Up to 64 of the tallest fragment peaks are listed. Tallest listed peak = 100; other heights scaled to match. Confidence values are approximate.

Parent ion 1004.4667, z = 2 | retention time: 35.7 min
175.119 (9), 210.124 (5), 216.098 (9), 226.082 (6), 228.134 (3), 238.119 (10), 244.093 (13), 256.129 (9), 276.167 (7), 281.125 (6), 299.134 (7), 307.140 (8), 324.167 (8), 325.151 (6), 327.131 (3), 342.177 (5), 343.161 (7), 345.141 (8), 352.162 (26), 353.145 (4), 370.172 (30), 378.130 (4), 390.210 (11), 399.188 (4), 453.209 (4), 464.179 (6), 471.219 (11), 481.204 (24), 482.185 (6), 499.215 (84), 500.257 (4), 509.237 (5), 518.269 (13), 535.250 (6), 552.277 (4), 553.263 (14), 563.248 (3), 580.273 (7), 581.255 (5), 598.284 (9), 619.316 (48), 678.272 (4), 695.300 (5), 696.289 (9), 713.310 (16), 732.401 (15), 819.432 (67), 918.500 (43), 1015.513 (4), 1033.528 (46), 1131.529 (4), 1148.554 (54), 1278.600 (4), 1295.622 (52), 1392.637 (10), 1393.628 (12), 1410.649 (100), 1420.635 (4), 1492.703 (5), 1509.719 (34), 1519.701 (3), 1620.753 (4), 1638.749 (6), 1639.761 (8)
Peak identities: 1410.649 y12, 499.215 b5, 819.432 y7, 1148.554 y10, 1295.622 y11, 619.316 y5, 1033.528 y9, 918.500 y8, 1509.719 y13, 370.172 b4, 352.162 b4-H2O, 481.204 b5-H2O, 713.310 b7, 732.401 y6, 518.269 y4, 244.093 int NE, 1393.628 y12-NH3, 471.219 a5, 390.210 y3, 238.119 b3-H2O, 1392.637 y12-H2O, 598.284 b6, 256.129 b3, 216.098 int TN, 696.289 b7-NH3, 175.119 y1, 1639.761 y14 M+1, 345.141 int TNE, 276.167 y2, 343.161 int NEV, 580.273 b6-H2O, 325.151 int NEV-H2O, 1638.749 y14, 226.082 int NE-H2O, 482.185 b5-NH3, 342.177 a4, 695.300 b7-H2O, 581.255 b6-NH3, 1492.703 y13-NH3, 1278.600 y11-NH3, 1620.753 y14-H2O, 353.145 b4-NH3, 1131.529 y10-NH3, 1015.513 y9-H2O, 500.257 y4-H2O, 378.130 int DFD, 327.131 int TNE-H2O, 228.134 a3
Leading candidate: (+26)-AGTNEVDFDDVSITQNTR
Match probability: 0.35
Lower-ranked matches: something unlisted (confidence 0.65)
Neutral mass: 2006.919 Da

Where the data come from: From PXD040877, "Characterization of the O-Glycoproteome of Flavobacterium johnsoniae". Taxon: Flavobacterium johnsoniae UW101. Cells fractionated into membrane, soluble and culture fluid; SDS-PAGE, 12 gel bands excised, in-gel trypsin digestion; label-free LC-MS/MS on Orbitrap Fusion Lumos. Recorded for this sample: strain: UW101; extract: SDS-PAGE gel bands, trypsin digest. Digestion of the proteins employed trypsin. Acquired on Orbitrap Fusion Lumos.